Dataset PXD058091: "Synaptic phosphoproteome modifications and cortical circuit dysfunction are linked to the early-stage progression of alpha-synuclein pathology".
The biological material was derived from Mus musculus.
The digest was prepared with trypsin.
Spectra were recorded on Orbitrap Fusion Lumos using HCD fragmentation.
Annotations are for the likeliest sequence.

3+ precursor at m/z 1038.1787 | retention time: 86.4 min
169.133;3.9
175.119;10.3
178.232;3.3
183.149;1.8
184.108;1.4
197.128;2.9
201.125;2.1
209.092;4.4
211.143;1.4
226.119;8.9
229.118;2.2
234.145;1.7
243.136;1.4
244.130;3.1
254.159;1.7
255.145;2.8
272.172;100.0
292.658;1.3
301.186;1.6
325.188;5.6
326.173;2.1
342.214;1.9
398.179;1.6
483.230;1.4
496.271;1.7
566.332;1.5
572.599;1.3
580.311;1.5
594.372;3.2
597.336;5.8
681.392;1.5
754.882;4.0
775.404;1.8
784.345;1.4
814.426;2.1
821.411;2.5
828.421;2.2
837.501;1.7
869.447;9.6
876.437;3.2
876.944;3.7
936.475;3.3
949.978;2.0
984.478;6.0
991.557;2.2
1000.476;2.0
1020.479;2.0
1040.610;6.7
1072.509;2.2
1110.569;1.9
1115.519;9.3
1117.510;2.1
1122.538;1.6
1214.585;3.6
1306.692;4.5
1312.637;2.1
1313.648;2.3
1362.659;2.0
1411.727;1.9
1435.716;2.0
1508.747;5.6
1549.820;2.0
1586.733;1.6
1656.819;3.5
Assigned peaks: 169.13 [int PV-CO], 175.12 [y1], 183.15 [int PL-CO], 197.13 [int PV], 201.13 [int LS], 211.14 [int PL], 226.12 [b2-H2O], 229.12 [int LD], 244.13 [b2], 254.16 [y2-H2O], 255.15 [y2-NH3], 272.17 [y2], 325.19 [int PVQ], 326.17 [int PLD], 580.31 [y5-NH3], 594.37 [int PVQIR], 597.34 [y5], 681.39 [b6], 775.40 [b13²⁺], 837.50 [b7], 869.45 [y8], 876.44 [b15²⁺], 876.94 [b15²⁺+i], 949.98 [b16²⁺], 984.48 [y9], 1115.52 [y10], 1122.54 [b19²⁺], 1214.59 [y11], 1549.82 [b13]
Sequence: DKPVQIRPWNLSDSDFVMDGSQPLDPR (confidence 0.90)
Calculated mass: 3111.5084 Da
Observed mass: 3111.514 Da